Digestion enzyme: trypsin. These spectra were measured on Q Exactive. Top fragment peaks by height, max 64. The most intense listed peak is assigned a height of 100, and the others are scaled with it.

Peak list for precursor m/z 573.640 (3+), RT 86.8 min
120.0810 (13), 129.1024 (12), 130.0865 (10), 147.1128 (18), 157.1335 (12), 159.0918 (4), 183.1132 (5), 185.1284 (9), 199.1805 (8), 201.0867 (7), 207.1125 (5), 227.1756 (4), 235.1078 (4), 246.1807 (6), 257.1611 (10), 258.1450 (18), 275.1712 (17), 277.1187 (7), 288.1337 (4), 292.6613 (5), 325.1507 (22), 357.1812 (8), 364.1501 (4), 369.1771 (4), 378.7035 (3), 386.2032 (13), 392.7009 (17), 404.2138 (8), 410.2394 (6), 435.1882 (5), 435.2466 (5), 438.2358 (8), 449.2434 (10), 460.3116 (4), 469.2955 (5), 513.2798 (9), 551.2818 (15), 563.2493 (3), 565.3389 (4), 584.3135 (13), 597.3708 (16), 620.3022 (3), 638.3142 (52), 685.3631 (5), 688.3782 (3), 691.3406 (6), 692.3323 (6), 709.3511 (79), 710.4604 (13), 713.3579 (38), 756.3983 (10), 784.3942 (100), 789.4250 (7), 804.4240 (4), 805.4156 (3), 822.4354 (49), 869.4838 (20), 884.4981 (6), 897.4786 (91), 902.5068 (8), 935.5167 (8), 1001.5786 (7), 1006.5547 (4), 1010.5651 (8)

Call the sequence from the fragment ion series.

Converting the precursor at m/z 573.640 (3+) to neutral mass gives 1717.898 Da.

Beginning at water plus a proton (19.018), read the y ions from the C-terminus:
y1 147.1128: +128.0950 = K
y2 275.1712: +128.0584 = Q
y3 404.2138: +129.0426 = E
y4 551.2818: +147.0680 = F
y5 638.3142: +87.0324 = S
y6 709.3511: +71.0369 = A
y7 822.4354: +113.0843 = L/I
y8 935.5167: +113.0813 = L/I
y9 1006.5547: +71.0380 = A
Interval from the last y ion to the full peptide (MH+): 712.35 = a gap that this step does not resolve

Reading from the N-terminal end, the b series starts at a proton (1.007):
b ion 513.2798: +512.2725 = a gap that this step does not resolve
b ion 584.3135: +71.0337 = A
b ion 713.3579: +129.0444 = E
b ion 784.3942: +71.0363 = A
b ion 897.4786: +113.0844 = L/I
b ion 1010.5651: +113.0865 = L/I

That gives <gap 512.2725>AEALLASFEQK; these steps do not settle the rest. Any L could be I.

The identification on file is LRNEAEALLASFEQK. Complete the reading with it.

512.2725 = LRNE (calculated 512.271)
The whole peptide comes to 1717.900 Da, against 1717.898 measured.

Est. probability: 0.99
Fragment matches:
- immonium F, 120.0810
- y(1)-H2O, 129.1024
- y(1)-NH3, 130.0865
- y(1), 147.1128
- int. AL-CO, 157.1335
- int. AL, 185.1284
- int. LL-CO, 199.1805
- int. EA, 201.0867
- int. SF-CO, 207.1125
- int. LL, 227.1756
- int. SF, 235.1078
- y(2)-H2O, 257.1611
- y(2)-NH3, 258.1450
- y(2), 275.1712
- int. FE, 277.1187
- b(5)++, 292.6613
- b(6)++, 357.1812
- int. SFE, 364.1501
- y(3)-H2O, 386.2032
- b(7)++, 392.7009
- y(3), 404.2138
- int. ASFE, 435.1882
- b(8)++, 449.2434
- b(4), 513.2798
- y(4), 551.2818
- b(5), 584.3135
- y(5)-H2O, 620.3022
- y(5), 638.3142
- a(6), 685.3631
- y(6)-H2O, 691.3406
- y(6), 709.3511
- b(6), 713.3579
- a(7), 756.3983
- b(7), 784.3942
- y(7)-H2O, 804.4240
- y(7)-NH3, 805.4156
- y(7), 822.4354
- a(8), 869.4838
- b(8), 897.4786
- y(8), 935.5167
- y(9), 1006.5547
- b(9), 1010.5651